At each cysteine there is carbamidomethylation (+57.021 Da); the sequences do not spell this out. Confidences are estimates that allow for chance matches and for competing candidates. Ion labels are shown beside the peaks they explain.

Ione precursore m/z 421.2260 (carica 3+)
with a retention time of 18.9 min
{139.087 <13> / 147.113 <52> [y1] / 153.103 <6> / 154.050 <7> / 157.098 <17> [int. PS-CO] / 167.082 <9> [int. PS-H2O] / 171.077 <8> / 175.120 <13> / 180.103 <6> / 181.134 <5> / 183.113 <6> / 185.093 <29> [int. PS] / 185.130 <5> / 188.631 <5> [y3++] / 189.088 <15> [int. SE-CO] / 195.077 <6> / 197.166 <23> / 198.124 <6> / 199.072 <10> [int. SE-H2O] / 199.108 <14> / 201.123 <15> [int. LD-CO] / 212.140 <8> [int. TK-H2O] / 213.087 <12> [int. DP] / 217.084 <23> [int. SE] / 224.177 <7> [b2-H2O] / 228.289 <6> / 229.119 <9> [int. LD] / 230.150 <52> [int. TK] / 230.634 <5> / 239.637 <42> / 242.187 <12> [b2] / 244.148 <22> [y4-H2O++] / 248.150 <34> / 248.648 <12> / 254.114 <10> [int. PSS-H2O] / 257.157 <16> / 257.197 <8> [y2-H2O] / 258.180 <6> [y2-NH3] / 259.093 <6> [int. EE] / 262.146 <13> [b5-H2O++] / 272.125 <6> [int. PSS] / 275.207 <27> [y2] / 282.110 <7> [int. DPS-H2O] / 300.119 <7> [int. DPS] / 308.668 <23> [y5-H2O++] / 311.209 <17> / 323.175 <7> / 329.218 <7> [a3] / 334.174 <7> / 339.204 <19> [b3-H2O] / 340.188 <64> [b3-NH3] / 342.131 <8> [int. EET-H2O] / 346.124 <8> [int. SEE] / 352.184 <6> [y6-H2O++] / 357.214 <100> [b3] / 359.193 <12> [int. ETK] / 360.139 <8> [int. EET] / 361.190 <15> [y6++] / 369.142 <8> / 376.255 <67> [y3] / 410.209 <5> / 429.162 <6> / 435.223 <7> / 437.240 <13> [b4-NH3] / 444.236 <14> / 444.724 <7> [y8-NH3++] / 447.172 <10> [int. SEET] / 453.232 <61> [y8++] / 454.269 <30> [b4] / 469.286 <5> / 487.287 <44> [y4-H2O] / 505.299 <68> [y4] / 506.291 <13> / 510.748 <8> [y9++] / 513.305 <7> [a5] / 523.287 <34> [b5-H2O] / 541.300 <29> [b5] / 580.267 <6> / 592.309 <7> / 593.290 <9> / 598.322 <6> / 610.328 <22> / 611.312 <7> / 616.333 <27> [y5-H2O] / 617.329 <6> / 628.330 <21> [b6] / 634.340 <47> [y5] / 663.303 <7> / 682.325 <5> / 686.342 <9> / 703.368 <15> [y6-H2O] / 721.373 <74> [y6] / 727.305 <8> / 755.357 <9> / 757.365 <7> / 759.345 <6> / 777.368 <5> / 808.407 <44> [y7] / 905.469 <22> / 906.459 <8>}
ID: KLDPSSEETKK [99%]
Mods: none | Mass error: +0.0 ppm | Share of listed intensity explained: 73% | Cleavages seen: 9 of 10 | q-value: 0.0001 | Observed mass: 1260.656 Da

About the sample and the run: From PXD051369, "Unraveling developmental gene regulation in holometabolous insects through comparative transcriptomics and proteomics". The sample under study is from Bombyx mori. Conditions of this sample: material: whole animal; time: egg, freshly laid (white); stage: egg. Proteins were proteolysed with trypsin. Fragmentation by HCD; spectra measured on Orbitrap Exploris 480.